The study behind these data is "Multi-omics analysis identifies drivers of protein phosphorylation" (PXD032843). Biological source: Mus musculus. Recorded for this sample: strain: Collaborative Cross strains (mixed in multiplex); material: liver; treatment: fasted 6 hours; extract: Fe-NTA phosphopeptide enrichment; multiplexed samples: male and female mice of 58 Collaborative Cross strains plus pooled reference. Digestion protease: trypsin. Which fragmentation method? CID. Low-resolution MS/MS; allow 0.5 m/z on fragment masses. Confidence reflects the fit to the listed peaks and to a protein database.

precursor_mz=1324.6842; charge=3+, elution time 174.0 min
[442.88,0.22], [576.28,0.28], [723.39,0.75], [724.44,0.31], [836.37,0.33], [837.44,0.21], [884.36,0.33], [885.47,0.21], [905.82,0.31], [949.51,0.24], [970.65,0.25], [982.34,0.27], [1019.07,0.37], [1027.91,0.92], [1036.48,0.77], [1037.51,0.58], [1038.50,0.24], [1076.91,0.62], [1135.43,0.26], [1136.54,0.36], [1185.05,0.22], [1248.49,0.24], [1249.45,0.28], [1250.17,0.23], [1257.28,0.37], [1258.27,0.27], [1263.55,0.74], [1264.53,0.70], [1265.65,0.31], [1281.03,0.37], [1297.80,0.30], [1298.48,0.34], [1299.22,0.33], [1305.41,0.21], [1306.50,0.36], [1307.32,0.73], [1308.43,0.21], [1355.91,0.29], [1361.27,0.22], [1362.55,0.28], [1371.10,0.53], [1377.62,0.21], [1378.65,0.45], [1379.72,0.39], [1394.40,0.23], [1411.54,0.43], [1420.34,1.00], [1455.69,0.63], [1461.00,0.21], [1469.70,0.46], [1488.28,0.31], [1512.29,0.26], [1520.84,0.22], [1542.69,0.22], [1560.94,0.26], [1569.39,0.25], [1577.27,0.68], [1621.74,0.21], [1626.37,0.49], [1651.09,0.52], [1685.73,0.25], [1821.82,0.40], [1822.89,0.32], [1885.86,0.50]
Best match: (+229.16)-K(+229.16)LSDFGQETS(+79.97)YIEDNSNQNGAVSLIFSLK(+229.16) [less likely]; or (+229.16)-K(+229.16)LS(+79.97)DFGQETSYIEDNSNQNGAVSLIFSLK(+229.16) [less likely]; or (+229.16)-K(+229.16)LSDFGQET(+79.97)SYIEDNSNQNGAVSLIFSLK(+229.16) [less likely]
Organism: Mus musculus
Measured neutral mass: 3971.031 Da
Assigned peaks under the best match:
  576.28 y3+
  723.39 y4+
  724.44 y4+ iso1
  836.37 y5+
  837.44 y5+ iso1
  949.51 y6+
  1019.07 b13++
  1027.91 b14-H3PO4++
  1036.48 y7+
  1037.51 y7+ iso1
  1076.91 b14++
  1135.43 y8+
  1185.05 b17-H3PO4++
  1249.45 b18-H3PO4++
  1263.55 y10+
  1264.53 y10+ iso1
  1298.48 b18++
  1305.41 y21++
  1306.50 b19-H3PO4++
  1377.62 y11+
  1512.29 b23++